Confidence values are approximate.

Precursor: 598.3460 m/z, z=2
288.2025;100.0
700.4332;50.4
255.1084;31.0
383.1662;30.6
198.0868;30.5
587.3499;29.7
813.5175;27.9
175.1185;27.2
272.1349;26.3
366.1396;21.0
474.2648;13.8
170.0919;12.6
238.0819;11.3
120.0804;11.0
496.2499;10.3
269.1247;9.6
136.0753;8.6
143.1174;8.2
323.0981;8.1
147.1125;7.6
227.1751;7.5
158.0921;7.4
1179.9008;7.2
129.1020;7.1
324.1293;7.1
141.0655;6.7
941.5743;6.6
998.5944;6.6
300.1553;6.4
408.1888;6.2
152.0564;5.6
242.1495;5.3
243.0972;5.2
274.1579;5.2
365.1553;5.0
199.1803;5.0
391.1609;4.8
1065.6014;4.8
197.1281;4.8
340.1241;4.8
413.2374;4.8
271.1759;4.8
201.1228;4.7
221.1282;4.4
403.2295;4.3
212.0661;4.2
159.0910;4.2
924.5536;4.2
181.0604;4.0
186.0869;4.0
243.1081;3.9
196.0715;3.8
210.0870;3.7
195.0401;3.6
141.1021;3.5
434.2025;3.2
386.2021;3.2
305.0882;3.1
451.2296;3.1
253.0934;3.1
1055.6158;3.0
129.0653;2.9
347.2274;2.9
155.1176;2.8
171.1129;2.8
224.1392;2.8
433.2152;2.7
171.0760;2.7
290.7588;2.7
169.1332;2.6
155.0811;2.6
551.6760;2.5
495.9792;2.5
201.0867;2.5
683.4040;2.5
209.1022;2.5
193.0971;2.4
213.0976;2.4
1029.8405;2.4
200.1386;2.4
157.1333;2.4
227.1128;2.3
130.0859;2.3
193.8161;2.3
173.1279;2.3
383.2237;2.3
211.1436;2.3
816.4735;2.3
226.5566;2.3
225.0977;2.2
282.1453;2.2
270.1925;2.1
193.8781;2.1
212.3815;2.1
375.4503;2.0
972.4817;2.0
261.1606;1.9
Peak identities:
mz,ion
175.1185,y1
288.2025,y2
403.2295,y3
474.2648,y4
587.3499,y5
700.4332,y6
813.5175,y7
941.5743,y8
998.5944,y9
1055.6158,y10
141.0655,b1
198.0868,b2
255.1084,b3
383.1662,b4
496.2499,b5
158.0921,y1-NH3
270.1925,y2-H2O
271.1759,y2-NH3
386.2021,y3-NH3
683.4040,y6-NH3
924.5536,y8-NH3
181.0604,b2-NH3
238.0819,b3-NH3
365.1553,b4-H2O
366.1396,b4-NH3
170.0919,a2
227.1128,a3
186.0869,int GQ
199.1803,int IL-CO
227.1751,int IL
242.1495,int QI
243.1081,int GGQ
300.1553,int IAD
413.2374,int LIAD
Proposed sequence: [+26.0157]-NGGQILIADLR
Confidence in the match: 90%
Monoisotopic mass: 1194.6721 Da
Share of listed intensity explained: 65%
Bond coverage: 10 of 10
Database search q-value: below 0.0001
From protein: Protein SEC13 homolog (SEC13, P55735)
Position in protein: 44-54
Precursor neutral mass: 1194.677 Da

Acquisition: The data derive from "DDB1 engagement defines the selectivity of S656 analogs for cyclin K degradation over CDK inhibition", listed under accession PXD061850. Sample origin: Homo sapiens. Experimental condition: strain: OCI-AML5; material: cells. Proteolysis was carried out with trypsin. Recorded with HCD fragmentation (instrument: Q Exactive HF).